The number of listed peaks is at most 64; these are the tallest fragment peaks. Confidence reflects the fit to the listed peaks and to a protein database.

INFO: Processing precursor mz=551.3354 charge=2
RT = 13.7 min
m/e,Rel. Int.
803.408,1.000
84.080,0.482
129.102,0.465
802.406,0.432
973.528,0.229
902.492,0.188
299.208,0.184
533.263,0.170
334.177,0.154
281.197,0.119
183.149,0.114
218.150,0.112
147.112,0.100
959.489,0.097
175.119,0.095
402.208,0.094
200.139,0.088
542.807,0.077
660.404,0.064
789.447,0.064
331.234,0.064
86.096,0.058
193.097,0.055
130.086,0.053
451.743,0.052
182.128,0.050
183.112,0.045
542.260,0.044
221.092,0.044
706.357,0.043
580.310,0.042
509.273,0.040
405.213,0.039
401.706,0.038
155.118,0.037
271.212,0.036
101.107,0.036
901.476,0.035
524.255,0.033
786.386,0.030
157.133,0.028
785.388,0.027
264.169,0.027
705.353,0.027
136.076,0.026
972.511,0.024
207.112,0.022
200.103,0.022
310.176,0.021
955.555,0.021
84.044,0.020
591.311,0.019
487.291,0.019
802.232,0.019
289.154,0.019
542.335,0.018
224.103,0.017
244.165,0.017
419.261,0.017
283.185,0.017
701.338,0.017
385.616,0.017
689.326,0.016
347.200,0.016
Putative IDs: {"KALEGALSGKK": "highly likely"}
Modifications: none
Elemental formula: C48H88N14O15
Theoretical neutral mass: 1100.6554 Da
Precursor error: +0.8 ppm
Intensity explained: 28%
Cleavages seen: 6 of 10
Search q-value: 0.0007
Order not fixed by the main ion series: G5-L7, S8-K10
Explained peaks:
* 147.112 = y1 +K
* 419.261 = y4 +SGK
* 660.404 = y7 +GAL
* 789.447 = y8 +E
* 487.291 = y10++ +AL
* 200.139 = b2 +KA
* 955.555 = b10
* 129.102 = y1-H2O
* 130.086 = y1-NH3
* 182.128 = b2-H2O
* 183.112 = b2-NH3
* 101.107 = a1
* 84.044 = imm. E-H2O
* 84.080 = imm. K-NH3
* 86.096 = imm. L/I

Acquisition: The biological source of the sample is Lathyrus oleraceus. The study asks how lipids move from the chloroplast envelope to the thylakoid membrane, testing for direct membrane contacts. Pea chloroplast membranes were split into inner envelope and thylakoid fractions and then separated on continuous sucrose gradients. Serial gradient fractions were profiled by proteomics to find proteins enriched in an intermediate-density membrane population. Experimental condition: material: chloroplast membrane fraction; extract: sucrose gradient membrane fraction, in-gel tryptic digest. Cleavage enzyme: trypsin. What were the spectra measured on? Orbitrap Eclipse.